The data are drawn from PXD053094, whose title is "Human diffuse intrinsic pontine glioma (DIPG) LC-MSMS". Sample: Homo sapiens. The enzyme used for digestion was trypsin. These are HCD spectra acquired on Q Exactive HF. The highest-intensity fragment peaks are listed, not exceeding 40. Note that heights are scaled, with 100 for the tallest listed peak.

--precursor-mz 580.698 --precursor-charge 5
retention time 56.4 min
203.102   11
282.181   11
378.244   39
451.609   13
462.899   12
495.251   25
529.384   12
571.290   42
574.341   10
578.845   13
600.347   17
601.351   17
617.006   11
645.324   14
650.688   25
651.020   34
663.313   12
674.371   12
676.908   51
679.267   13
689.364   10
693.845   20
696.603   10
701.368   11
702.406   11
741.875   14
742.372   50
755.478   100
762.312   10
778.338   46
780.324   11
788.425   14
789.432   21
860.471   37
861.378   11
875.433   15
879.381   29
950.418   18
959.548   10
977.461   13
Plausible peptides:
  VYREDDTATEETHPVSWKPEIIKR (fairly confident, 90%)
Chemical formula: C128H199N35O42
Calculated mass: 2898.4512 Da
Intensity explained: 50%
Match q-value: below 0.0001
Measured neutral mass: 2898.454 Da
Order taken from the database: V1-D5, E10-H13, P14-V15, S16-K18, P19-E20, I21-R24
Fragment annotation: 378.24 y6++ | 451.61 y11+++ | 529.38 y4+ | 578.85 y9++ | 617.01 y15+++ | 650.69 y16+++ | 651.02 y16+++ isotope | 663.31 b5+ | 674.37 y17+++ | 676.91 y11++ | 755.48 y6+ | 778.34 b6+ | 861.38 b7-H2O+ | 879.38 b7+ | 950.42 b8+